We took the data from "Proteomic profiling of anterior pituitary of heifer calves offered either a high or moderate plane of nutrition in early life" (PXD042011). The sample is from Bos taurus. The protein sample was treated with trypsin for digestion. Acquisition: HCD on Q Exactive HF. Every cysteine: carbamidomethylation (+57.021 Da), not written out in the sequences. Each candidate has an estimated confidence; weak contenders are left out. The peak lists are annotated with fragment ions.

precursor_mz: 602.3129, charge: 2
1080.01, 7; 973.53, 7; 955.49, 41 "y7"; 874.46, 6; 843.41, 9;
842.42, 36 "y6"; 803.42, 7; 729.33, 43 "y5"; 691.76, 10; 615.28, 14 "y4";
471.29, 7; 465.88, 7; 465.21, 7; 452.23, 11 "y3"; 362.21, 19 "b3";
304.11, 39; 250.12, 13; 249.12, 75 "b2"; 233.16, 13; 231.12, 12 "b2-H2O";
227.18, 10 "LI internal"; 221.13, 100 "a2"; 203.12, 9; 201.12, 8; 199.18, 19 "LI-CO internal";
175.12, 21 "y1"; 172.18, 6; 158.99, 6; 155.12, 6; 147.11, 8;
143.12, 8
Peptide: TFLINYYNR
Certainty: almost certain, 99%
Mods: none
Precursor mass error: +2.4 ppm
Cleavages seen: 6 of 8
Order not fixed by the main ion series: T1-F2, Y7-N8